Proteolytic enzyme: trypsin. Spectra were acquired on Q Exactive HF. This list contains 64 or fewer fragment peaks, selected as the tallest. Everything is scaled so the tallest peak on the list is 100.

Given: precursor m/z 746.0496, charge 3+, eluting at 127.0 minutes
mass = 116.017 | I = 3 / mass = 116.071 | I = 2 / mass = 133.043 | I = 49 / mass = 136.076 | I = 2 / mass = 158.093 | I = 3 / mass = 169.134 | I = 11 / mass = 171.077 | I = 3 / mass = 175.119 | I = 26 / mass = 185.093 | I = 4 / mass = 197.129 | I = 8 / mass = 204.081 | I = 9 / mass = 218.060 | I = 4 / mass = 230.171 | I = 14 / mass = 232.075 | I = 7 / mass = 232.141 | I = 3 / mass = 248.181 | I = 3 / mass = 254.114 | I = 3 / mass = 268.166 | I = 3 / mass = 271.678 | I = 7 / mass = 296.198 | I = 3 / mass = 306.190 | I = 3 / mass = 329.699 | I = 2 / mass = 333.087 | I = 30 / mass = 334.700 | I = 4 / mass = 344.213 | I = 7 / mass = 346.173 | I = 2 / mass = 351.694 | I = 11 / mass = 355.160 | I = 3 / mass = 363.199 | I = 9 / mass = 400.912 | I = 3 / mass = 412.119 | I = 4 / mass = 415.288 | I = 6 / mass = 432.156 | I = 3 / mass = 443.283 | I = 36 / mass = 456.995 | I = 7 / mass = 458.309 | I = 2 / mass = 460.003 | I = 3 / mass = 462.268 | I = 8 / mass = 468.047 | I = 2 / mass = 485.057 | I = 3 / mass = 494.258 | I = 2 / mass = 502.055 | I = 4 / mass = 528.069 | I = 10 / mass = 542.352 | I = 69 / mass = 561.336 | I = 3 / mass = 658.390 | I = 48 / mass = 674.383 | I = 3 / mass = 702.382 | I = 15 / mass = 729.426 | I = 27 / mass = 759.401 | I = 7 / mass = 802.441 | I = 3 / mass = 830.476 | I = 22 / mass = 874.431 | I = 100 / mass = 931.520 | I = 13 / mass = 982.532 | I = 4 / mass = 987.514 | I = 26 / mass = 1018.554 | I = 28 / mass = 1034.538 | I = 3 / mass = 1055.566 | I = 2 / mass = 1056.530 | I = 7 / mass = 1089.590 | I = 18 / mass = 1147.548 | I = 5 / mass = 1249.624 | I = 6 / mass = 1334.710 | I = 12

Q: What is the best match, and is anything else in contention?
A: (tmt)-GGVVC(cam)GDLC(cam)ASTTAPVVSTR
Assignment confidence: very strong, 99%

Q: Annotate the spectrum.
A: 133.043 = imm(C(cam)); 158.093 = y1-NH3; 169.134 = int. PV-CO; 175.119 = y1; 197.129 = int. PV; 204.081 = int. C(cam)A-CO; 218.060 = int. C(cam)G; 230.171 = intact tag; 232.075 = int. C(cam)A; 268.166 = int. APV; 296.198 = int. PVV; 329.699 = y6(2+); 333.087 = int. C(cam)GD; 344.213 = b2; 346.173 = y3-NH3; 363.199 = y3; 415.288 = a3; 432.156 = int. VC(cam)GD; 443.283 = b3; 462.268 = y4; 542.352 = b4; 561.336 = y5; 658.390 = y6; 674.383 = a5; 702.382 = b5; 729.426 = y7; 759.401 = b6; 830.476 = y8; 874.431 = b7; 931.520 = y9; 987.514 = b8; 1018.554 = y10; 1089.590 = y11; 1147.548 = b9; 1249.624 = y12